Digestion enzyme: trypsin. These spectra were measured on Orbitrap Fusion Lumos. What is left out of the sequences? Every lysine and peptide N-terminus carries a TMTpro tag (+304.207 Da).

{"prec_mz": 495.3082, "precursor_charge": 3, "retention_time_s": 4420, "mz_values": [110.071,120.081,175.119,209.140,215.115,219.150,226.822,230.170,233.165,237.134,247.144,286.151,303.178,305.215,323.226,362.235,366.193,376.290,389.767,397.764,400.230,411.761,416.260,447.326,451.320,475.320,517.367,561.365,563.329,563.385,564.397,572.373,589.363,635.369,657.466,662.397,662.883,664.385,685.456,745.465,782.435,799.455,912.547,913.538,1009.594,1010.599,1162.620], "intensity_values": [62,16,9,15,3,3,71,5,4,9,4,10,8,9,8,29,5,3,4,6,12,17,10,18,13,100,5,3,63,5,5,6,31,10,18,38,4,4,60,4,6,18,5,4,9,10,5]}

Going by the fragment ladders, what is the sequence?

For precursor m/z 495.3082 and charge 3+: neutral mass 1482.903 Da.

y series (read from the C-terminus; start 19.018, water plus a proton):
y1 175.119: +156.101 = R
y? 303.178: +128.059 = a gap that may be Q, or A + G (this step gives no order)
y? 416.260: +113.082 = L/I
y? 563.329: +147.069 = F
y? 662.397: +99.068 = V
y? 799.455: +137.058 = H
y? 912.547: +113.092 = L/I
y? 1009.594: +97.047 = P
MH+ - last y ion: 474.32 = a gap that may be A + V, or G + L/I, after taking off the terminal +304.21 (this step gives no order)

b series, reading in from the N-terminus, initial value a proton (1.007):
b1 362.235: +361.228 = G with the terminal +304.21
b2 475.320: +113.085 = L/I
b3 572.373: +97.053 = P
b4 685.456: +113.083 = L/I

From these steps alone: GLPLHVFL[128.059 Da]R. L = Leu or Ile.

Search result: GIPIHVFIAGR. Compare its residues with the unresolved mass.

128.059 Da is AG, whose residues add up to 128.059.
The peptide's calculated mass is 1482.900 Da.

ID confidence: 0.99
Explained peaks:
y1 175.119
y3 303.178
y4 416.260
y5 563.329
y6 662.397
y7 799.455
y7 2+ 400.230
y8 912.547
y9 1009.594
b1 362.235
b2 475.320
b3 572.373
b4 685.456
b5 2+ 411.761
y2-NH3 215.115
y3-NH3 286.151
y7-NH3 782.435
a2 447.326
a4 657.466
int(HV-CO) 209.140
int(VF-CO) 219.150
int(HV) 237.134
int(VF) 247.144
imm(H) 110.071
imm(F) 120.081
whole tag 305.215
y9 13C 1010.599